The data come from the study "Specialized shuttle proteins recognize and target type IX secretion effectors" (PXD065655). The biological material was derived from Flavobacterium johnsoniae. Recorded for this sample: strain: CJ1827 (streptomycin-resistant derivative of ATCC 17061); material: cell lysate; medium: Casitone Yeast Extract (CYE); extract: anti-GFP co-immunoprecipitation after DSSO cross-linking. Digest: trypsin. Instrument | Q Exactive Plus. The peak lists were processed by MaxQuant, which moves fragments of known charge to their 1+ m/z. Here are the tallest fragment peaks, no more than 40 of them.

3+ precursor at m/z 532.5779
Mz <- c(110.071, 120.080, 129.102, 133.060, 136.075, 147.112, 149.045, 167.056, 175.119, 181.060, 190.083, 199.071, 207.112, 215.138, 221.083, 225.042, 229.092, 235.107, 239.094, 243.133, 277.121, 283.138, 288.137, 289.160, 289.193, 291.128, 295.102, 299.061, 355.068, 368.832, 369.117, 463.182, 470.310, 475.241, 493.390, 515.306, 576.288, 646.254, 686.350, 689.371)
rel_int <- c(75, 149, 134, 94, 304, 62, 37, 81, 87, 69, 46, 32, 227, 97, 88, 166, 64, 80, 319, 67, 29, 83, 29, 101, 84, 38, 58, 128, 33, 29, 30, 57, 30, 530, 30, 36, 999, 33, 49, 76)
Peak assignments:
136.075 immonium Y
175.119 y1
207.112 a2
215.138 int IT
229.092 int NN
235.107 b2
289.160 y2
475.241 y3
576.288 y4
646.254 b7-18
689.371 y5
Possible sequences:
- AYNNSGGENITWNR, very likely
Mods: none; Formula: C67H98N22O24; Calculated monoisotopic mass: 1594.7124 Da; Matched intensity: 55%; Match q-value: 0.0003; Source protein: SusC-like TonB-dependent receptor (Fjoh_0403, A5FMY7); Protein positions: 458-471; Taxon: Flavobacterium johnsoniae